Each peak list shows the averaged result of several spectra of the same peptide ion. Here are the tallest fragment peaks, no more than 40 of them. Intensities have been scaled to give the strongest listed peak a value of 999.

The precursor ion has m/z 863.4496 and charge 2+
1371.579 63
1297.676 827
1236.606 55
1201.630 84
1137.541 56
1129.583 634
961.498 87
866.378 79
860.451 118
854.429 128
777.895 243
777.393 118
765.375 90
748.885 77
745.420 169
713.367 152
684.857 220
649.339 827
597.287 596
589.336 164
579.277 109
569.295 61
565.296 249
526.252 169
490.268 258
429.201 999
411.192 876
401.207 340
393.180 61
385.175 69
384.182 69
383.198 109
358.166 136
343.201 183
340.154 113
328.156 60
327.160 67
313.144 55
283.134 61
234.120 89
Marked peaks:
mz,ion
343.201,y3+ +PAR
490.268,y4+ +F
589.336,y5+ +V
745.420,y7+ +GV
860.451,y8+ +D
961.498,y9+ +T
1129.583,y11+ +PA
565.296,y11++
1297.676,y13+ +PA
649.339,y13++
684.857,y14++ +A
713.367,y15++ +G
748.885,y16++ +A
777.393,y17++ +G
358.166,b5+
429.201,b6+ +A
526.252,b7+ +P
597.287,b8+ +A
765.375,b10+ +PA
1137.541,b14+
1236.606,b15+ +V
283.134,b4-H2O+
340.154,b5-H2O+
411.192,b6-H2O+
579.277,b8-H2O+
401.207,a6+
569.295,a8+
854.429,parent-H2O++
First choice: TAGAGAPAPATDGVVFPAR
Confidence: 99%
Calculated monoisotopic mass: 1724.8846 Da

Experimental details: This one is from Zea mays. The method of fragmentation was CID.